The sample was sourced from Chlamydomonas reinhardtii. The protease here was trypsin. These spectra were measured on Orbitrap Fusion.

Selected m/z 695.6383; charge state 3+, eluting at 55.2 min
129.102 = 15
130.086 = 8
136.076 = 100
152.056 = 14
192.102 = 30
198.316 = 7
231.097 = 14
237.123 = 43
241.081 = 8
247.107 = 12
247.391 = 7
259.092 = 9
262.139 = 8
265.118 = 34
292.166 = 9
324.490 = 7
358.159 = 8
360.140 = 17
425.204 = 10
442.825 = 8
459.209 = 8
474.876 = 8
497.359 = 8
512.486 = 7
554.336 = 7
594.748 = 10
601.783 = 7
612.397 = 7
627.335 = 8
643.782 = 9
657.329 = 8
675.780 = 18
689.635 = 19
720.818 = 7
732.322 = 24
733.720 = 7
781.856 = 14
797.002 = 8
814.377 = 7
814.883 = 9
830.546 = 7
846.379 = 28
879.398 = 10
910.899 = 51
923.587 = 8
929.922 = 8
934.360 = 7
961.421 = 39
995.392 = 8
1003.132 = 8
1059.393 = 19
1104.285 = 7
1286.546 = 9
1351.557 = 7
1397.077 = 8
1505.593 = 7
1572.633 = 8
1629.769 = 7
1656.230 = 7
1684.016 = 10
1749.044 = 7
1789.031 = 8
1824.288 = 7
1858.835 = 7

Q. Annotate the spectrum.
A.
262.139,y_2 +DK
425.204,y_3 +Y
1059.393,y_8
675.780,y_10++ +YK
732.322,y_11++ +I
781.856,y_12++ +V
846.379,y_13++ +E
910.899,y_14++ +E
961.421,y_15++ +T
265.118,b_2 +YT
129.102,y_1-H2O
130.086,y_1-NH3
995.392,y_8-CH4SO
1286.546,y_10-CH4SO
643.782,y_10-CH4SO++
814.377,y_13-CH4SO++
247.107,b_2-H2O
237.123,a_2
689.635,precursor-H2O+++
231.097,internal TE
241.081,internal EE-H2O
259.092,internal EE
292.166,internal YK
358.159,internal EEV
360.140,internal TEE
459.209,internal TEEV
136.076,Y immonium
814.883,y_13-CH4SO++ 13C

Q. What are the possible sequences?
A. YTEEVIYKEENM[+15.9949]DYDK
Confidence: 99%